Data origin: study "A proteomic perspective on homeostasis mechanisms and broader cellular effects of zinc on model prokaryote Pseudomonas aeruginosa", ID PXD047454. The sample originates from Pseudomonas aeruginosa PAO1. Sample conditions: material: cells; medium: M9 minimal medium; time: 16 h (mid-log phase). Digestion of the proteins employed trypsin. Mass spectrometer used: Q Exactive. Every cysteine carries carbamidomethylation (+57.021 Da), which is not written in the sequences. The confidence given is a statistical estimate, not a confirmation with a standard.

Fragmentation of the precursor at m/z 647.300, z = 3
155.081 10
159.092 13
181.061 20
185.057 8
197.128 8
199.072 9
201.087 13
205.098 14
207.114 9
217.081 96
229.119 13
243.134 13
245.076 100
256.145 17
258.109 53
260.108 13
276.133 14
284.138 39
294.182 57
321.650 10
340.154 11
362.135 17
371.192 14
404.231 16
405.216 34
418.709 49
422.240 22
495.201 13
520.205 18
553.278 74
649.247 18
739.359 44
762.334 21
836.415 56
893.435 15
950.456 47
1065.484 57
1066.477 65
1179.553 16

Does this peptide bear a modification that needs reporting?
Negative.

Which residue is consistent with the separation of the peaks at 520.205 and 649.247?
The distance between the peaks is 129.042, which fits the residue mass of glutamate (E), 129.043.

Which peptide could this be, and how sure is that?
1. DEFGAELLDGGPWMQFK, 99%

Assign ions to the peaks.
ion	m/z
b2	245.076
a2	217.081
y4	553.278
y9	1065.484
y2	294.182
y6	836.415
int. GAE	258.109
y6^2+	418.709
y8	950.456
y5	739.359
int. PW	284.138
y3-NH3	405.216
y3	422.240
b7	762.334
b5	520.205
b6	649.247
int. PW-CO	256.145
y3-H2O	404.231
y7	893.435
int. FG	205.098
int. QF	276.133
int. GAEL	371.192
int. EL	243.134
int. AE	201.087
W immonium	159.092
int. MQ	260.108
int. LD	229.119
int. GP	155.081

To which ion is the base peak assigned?
m/z 245.076 corresponds to b2, i.e. the first 2 residues (DE), charge 1+.

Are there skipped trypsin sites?
No missed sites.

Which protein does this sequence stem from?
Isocitrate dehydrogenase [NADP] (icd, Q02NB5), residues 253 to 269.

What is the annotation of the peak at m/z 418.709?
The peak at m/z 418.709 is y6^2+: the last 6 residues (PWMQFK), charge 2+.